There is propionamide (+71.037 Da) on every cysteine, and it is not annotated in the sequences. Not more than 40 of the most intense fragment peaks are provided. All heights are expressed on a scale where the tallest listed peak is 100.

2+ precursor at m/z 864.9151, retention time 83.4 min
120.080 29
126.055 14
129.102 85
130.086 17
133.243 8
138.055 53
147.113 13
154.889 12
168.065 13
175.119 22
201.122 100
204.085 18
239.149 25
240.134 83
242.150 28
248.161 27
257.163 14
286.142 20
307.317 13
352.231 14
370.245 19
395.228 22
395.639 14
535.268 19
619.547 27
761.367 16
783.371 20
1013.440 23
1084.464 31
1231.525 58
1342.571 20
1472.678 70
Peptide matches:
#1 KQIQFADDMQEFTK: 0.99
Formula: C76H117N19O25S
Calculated monoisotopic mass: 1727.8189 Da
Mass error: -1.9 ppm
Intensity explained: 63%
Bonds covered: 9 of 13
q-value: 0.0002
Protein match: S-adenosylhomocysteine hydrolase-like protein 1 (AHCYL1, O43865)
Protein positions: 40-53
Organism: Homo sapiens
Residues whose order the peaks leave open: K1-Q2, M9-E11
Assigned peaks: 120.080: F immonium | 129.102: y1-H2O | 130.086: y1-NH3 | 147.113: y1 | 239.149: b2-H2O | 240.134: b2-NH3 | 242.150: int(QI) | 248.161: y2 | 257.163: b2 | 352.231: b3-H2O | 370.245: b3 | 395.228: y3 | 783.371: y6 | 1013.440: y8 | 1084.464: y9 | 1231.525: y10 | 1342.571: y11-NH3 | 1472.678: y12

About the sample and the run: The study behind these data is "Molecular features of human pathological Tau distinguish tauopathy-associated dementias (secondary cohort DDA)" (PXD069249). The sample is from Homo sapiens. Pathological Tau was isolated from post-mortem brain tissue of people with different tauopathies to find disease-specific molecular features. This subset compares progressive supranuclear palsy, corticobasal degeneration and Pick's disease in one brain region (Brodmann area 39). Sample details: material: brain tissue, Brodmann area 39; extract: sarkosyl-insoluble fraction; clinical group: corticobasal degeneration. The protein sample was treated with trypsin for digestion. MS2 spectra: HCD, acquired on Q Exactive HF.